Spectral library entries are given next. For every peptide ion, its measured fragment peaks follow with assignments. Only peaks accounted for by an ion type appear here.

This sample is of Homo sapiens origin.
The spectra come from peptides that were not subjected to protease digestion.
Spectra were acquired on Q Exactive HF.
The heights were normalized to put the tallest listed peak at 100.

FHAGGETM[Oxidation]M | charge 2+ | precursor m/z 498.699
BEGIN PEAKS
74.061 32.09% = T immonium
84.045 23.37% = E-H2O immonium
104.053 53.67% = M immonium
110.072 60.30% = H immonium
150.059 65.17% = y(1)
233.095 27.31% = y(2)-CH4SO
257.140 16.57% = a(2)
285.135 100.00% = b(2)
297.093 29.25% = y(2)
341.651 8.48% = b(7)-H2O 2+
356.172 30.84% = b(3)
470.212 10.03% = b(5)
599.256 28.87% = b(6)
648.267 11.50% = y(7)-CH4SO
682.293 77.39% = b(7)-H2O
700.303 28.98% = b(7)
END PEAKS
Conf.: confident

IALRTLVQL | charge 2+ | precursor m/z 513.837
BEGIN PEAKS
72.081 34.79% = V immonium
84.045 18.44% = Q-NH3 immonium
86.097 100.00% = L/I immonium
101.071 24.38% = Q immonium
132.102 22.16% = y(1)
157.134 8.25% = a(2)
185.129 9.78% = b(2)
185.165 14.58% = LV-CO internal
200.139 4.98% = VQ-CO internal
213.160 8.19% = LV internal
228.134 5.51% = VQ internal
242.150 21.66% = y(2)-H2O
243.134 21.84% = y(2)-NH3
260.161 6.07% = y(2)
454.313 5.17% = b(4)
555.360 5.82% = b(5)
640.448 8.95% = a(6)
668.447 27.71% = b(6)
711.448 5.45% = y(6)-H2O
739.520 23.01% = a(7)
767.515 48.36% = b(7)
842.542 6.16% = y(7)
895.561 8.77% = b(8)
END PEAKS
Conf.: confident